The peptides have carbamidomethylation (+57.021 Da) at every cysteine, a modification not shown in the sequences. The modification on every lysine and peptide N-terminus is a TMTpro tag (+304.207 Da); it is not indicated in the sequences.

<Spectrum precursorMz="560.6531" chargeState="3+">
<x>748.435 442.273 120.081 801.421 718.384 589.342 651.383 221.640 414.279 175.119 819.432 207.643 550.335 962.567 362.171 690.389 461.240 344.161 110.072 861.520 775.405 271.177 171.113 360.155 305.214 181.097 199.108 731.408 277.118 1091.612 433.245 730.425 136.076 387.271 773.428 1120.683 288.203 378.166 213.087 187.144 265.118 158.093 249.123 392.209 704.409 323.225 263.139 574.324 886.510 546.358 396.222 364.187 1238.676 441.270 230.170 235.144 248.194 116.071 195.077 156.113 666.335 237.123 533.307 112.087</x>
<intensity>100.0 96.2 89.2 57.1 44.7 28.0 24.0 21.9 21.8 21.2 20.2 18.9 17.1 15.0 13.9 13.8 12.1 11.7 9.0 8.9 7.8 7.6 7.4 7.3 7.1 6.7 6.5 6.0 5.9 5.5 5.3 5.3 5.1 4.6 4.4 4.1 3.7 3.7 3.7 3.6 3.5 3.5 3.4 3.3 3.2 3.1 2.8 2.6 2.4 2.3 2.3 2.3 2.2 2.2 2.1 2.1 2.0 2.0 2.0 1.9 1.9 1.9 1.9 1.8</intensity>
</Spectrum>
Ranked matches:
1. HFETLPTYVIR (99%)
Chemical formula: C73[13C]7H123N17[15N]2O20
Theoretical neutral mass: 1678.9367 Da
Mass error: +0.4 ppm
Explained intensity: 90%
Bonds covered: 10 of 10
Protein: Xin actin-binding repeat-containing protein 2 (XIRP2, A0A9F2R0K0)
Taxon: Python bivittatus
Neutral mass: 1678.937 Da
Order not fixed by the main ion series: none
Peak assignments: 110.072 = immonium H, 112.087 = immonium R-NH3, 120.081 = immonium F, 136.076 = immonium Y, 158.093 = y1-NH3, 171.113 = int(PT-CO), 175.119 = y1, 181.097 = int(PT-H2O), 199.108 = int(PT), 221.640 = b1++, 235.144 = int(YV-CO), 237.123 = int(TY-CO), 249.123 = int(FE-CO), 263.139 = int(YV), 265.118 = int(TY), 271.177 = y2-NH3, 277.118 = int(FE), 288.203 = y2, 305.214 = whole tag, 344.161 = int(PTY-H2O), 360.155 = int(FET-H2O), 362.171 = int(PTY), 364.187 = int(TYV), 378.166 = int(FET), 387.271 = y3, 414.279 = a1, 442.273 = b1, 461.240 = int(PTYV), 533.307 = y4-NH3, 550.335 = y4, 574.324 = int(PTYVI), 589.342 = b2, 651.383 = y5, 690.389 = a3, 718.384 = b3, 730.425 = y6-H2O, 731.408 = y6-NH3, 748.435 = y6, 801.421 = b4-H2O, 819.432 = b4, 861.520 = y7, 962.567 = y8, 1091.612 = y9, 1238.676 = y10

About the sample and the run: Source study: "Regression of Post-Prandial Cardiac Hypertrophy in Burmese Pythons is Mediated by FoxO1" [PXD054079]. Sample organism: Python bivittatus. The sample was digested using trypsin. Source instrument: Q Exactive HF-X. Fragments with a clear isotope pattern were recalculated as singly charged ions.